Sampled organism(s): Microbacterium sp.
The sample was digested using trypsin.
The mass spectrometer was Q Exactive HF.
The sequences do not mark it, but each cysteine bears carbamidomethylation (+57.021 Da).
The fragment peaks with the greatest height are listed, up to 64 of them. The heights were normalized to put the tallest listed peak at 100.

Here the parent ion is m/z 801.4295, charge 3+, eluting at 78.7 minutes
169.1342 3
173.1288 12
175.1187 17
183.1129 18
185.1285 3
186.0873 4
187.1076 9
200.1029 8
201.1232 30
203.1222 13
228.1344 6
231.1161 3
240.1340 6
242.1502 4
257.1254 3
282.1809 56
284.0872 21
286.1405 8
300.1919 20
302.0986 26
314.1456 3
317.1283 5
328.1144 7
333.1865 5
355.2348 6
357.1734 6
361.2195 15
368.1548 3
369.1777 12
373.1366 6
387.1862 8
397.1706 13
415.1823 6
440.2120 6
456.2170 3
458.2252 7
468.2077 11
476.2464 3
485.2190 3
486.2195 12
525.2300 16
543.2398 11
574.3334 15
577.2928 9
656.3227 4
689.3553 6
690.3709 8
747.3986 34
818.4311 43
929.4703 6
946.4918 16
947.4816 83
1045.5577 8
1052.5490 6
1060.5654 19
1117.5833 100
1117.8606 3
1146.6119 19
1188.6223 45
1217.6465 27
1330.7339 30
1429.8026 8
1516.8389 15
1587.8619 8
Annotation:
175.1187,y1
333.1865,y3
574.3334,y5
689.3553,y6
946.4918,y8
1045.5577,y9
1146.6119,y10
1217.6465,y11
1330.7339,y12
1429.8026,y13
1516.8389,y14
1587.8619,y15
201.1232,b2
300.1919,b3
929.4703,y8-NH3
183.1129,b2-H2O
282.1809,b3-H2O
173.1288,a2
186.0873,int(GGA)
257.1254,int(GAQ)
314.1456,int(GGAQ)
317.1283,int(MGGA)
357.1734,int(DQL)
373.1366,int(EDQ)
486.2195,int(EDQL)
Possible peptides: {"ISVMGGAQAASVLATVKEDQLSAR": "99%"}
Modified residues: none
Monoisotopic mass: 2401.2635 Da
Mass error: +1.3 ppm
Share of listed intensity explained: 37%
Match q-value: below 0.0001
Measured neutral mass: 2401.267 Da
Order not shown by the fragments: I1-S2, M4-A9, K17-E18, Q20-L21, S22-A23